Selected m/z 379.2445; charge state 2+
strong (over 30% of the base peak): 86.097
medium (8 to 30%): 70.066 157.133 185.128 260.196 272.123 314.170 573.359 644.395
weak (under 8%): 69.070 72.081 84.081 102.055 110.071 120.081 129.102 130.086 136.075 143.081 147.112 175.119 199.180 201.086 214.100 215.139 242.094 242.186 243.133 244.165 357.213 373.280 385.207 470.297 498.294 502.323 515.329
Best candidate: IAAELLK
How sure: 0.99
Theoretical neutral mass: 756.4745 Da
Error: -0.1 ppm
Explained intensity: 86%
Neutral mass: 756.474 Da
Residues whose order the peaks leave open: none
Assigned peaks: 84.081 (immonium K-NH3) | 86.097 (immonium L/I) | 102.055 (immonium E) | 129.102 (y1-H2O) | 130.086 (y1-NH3) | 143.081 (AA internal) | 147.112 (y1) | 157.133 (a2) | 185.128 (b2) | 201.086 (AE internal) | 215.139 (EL-CO internal) | 242.186 (y2-H2O) | 243.133 (EL internal) | 260.196 (y2) | 272.123 (AAE internal) | 314.170 (AEL internal) | 357.213 (a4) | 373.280 (y3) | 385.207 (b4) | 470.297 (a5) | 498.294 (b5) | 502.323 (y4) | 573.359 (y5) | 644.395 (y6)

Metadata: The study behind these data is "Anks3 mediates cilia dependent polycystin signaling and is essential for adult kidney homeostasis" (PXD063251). This one is from Mus musculus. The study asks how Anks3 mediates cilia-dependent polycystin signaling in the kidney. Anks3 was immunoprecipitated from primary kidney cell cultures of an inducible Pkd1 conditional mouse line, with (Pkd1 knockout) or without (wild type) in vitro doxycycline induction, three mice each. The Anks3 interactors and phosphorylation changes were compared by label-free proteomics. Sample details: strain: Pkd1 flox/flox; Pax8rtTA; TetOCre; material: primary kidney cell culture; extract: anti-Anks3 immunoprecipitate, 75 kDa gel band. Digestion enzyme: trypsin. Analysis was carried out on Q Exactive Plus.